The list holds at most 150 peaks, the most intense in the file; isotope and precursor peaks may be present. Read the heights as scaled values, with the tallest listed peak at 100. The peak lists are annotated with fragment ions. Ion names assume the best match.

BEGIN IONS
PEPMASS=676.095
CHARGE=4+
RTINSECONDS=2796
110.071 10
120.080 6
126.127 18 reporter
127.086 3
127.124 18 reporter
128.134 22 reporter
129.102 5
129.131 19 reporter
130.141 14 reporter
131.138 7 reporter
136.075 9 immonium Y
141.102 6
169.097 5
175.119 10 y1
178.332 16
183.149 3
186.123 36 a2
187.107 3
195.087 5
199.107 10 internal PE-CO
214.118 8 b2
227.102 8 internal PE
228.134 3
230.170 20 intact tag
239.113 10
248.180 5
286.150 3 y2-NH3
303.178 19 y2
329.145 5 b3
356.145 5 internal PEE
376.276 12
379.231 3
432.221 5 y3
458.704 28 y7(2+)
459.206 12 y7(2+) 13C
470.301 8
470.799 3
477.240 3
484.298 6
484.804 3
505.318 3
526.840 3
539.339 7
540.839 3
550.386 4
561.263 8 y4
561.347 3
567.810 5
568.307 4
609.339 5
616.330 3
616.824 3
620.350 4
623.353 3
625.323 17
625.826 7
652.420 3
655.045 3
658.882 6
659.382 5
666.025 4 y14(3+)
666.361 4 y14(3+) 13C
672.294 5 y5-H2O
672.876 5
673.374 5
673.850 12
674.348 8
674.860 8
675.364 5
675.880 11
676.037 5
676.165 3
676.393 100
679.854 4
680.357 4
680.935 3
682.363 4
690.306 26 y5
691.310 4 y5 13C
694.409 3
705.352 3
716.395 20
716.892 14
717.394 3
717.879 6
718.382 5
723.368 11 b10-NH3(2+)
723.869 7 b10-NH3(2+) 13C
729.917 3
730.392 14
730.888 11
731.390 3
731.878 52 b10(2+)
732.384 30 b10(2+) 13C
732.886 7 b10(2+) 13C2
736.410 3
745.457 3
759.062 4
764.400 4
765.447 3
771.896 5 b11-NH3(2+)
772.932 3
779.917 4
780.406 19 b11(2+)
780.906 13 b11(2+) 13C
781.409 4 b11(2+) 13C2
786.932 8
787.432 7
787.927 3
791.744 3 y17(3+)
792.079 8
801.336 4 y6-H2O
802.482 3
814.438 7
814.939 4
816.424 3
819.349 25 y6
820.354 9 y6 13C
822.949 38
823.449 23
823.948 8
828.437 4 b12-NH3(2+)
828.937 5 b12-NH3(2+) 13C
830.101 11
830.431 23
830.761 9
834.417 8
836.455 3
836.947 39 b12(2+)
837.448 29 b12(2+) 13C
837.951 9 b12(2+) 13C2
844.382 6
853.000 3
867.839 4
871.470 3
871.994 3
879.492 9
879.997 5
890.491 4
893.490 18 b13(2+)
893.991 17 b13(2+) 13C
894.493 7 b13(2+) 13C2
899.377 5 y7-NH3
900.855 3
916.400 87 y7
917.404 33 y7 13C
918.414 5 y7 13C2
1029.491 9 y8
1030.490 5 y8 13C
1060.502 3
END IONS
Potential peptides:
1) NVDVYDK(+229.16)RENPLLPEEEEQR: 99%
PTMs: a TMT 6/10/11-plex tag on K7
Share of listed intensity explained: 53%
Protein match: Eukaryotic translation initiation factor 4 gamma 2 (EIF4G2, P78344)
Residues: 181-200
Precursor neutral mass: 2700.351 Da
Stretches of unproven order: N1-V2, V4-D6, K7-N10

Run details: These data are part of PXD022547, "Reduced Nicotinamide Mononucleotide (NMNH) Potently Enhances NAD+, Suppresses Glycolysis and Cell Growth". Sample source (organism): Homo sapiens. Conditions of this sample: material: cultured cells. Proteins were cut into peptides with trypsin. Instrument: Orbitrap Fusion Lumos, HCD.